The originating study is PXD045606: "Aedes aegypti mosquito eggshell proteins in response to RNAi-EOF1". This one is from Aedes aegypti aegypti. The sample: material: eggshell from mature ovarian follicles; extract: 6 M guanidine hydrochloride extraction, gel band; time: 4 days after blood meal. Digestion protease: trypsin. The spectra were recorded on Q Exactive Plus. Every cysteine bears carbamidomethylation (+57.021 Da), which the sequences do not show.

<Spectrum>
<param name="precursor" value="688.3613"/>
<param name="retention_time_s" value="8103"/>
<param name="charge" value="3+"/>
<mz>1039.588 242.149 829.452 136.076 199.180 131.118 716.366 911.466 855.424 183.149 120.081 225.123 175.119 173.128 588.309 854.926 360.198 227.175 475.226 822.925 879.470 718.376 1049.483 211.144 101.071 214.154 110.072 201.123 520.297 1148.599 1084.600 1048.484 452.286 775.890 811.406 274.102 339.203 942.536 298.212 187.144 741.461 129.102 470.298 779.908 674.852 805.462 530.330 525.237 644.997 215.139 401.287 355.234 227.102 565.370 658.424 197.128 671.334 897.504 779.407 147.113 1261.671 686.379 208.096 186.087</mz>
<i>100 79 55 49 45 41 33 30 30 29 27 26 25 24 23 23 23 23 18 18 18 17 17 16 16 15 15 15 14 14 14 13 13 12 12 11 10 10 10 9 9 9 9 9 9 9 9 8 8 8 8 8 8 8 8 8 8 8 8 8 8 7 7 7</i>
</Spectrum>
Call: IQLSADSSLDEVM[+15.9949]KEILR
Assignment confidence: 99%
Elemental formula: C87H151N23O32S; Precursor mass error: +0.2 ppm; Matched intensity: 37%; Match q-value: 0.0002
Annotation:
  101.071 Q immonium
  175.119 y1
  214.154 a2
  225.123 b2-NH3
  242.149 b2
  274.102 int. SAD
  355.234 b3
  401.287 y3
  530.330 y4
  658.424 y5
  686.379 y12-CH4SO(2+)
  718.376 y12(2+)
  741.461 y6-CH4SO
  775.890 y13(2+)
  779.407 y14-CH4SO(2+)
  779.908 y14-CH4SO(2+) isotope
  805.462 y6
  811.406 y14(2+)
  822.925 y15-CH4SO(2+)
  854.926 y15(2+)
  855.424 y15(2+) isotope
  879.470 y16-CH4SO(2+)
  911.466 y16(2+)
  1084.600 y9-CH4SO
  1148.599 y9
  1261.671 y10